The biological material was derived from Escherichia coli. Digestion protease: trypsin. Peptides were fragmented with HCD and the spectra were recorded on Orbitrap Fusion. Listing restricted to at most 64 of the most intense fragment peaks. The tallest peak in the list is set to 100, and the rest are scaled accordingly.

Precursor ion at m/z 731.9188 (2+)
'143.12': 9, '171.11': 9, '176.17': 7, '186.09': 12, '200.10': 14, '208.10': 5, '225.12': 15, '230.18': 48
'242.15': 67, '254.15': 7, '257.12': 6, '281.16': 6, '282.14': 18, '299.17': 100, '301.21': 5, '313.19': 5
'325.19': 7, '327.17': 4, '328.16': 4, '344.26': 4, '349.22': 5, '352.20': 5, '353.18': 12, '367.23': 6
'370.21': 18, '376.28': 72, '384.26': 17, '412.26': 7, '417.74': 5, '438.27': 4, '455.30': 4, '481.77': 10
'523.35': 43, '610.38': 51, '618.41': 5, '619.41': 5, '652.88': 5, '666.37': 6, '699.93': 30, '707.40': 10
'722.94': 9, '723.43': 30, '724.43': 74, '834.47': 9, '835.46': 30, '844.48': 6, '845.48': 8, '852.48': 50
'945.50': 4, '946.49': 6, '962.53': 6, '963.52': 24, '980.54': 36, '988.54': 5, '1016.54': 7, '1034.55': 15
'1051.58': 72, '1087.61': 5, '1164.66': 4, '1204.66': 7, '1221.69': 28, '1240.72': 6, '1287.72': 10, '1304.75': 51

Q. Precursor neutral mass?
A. A neutral mass of 1461.823 Da follows from (m/z − 1.00728) × 2.

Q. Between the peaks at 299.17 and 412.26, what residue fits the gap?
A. The gap equals 113.09 and corresponds to leucine or isoleucine (L/I), which has a residue mass of 113.08.

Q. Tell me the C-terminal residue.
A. K, lysine.

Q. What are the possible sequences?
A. LQGIAQQNSFK[TMT6plex]
Reliability: 99%

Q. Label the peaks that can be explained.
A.
299.17 → b3
724.43 → y4
376.28 → y1
1051.58 → y7
242.15 → b2
610.38 → y3
852.48 → y5
523.35 → y2
980.54 → y6
835.46 → b8-H2O
1221.69 → y9
963.52 → y6-NH3
370.21 → internal QGIA
282.14 → b3-NH3
384.26 → a4
1034.55 → y7-NH3
225.12 → b2-NH3
200.10 → internal AQ
186.09 → internal QG
707.40 → y4-NH3
481.77 → y6-H2O 2+
834.47 → y5-H2O
143.12 → internal GI-CO
171.11 → internal GI
1204.66 → y9-NH3
412.26 → b4
962.53 → y6-H2O
257.12 → internal QQ
281.16 → b3-H2O
666.37 → y10-H2O 2+
417.74 → y5-H2O 2+
313.19 → internal IAQ
1164.66 → y8
328.16 → internal AQQ

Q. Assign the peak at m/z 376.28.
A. The peak at m/z 376.28 is assigned to y1, which represents the last residue (K), charge 1+.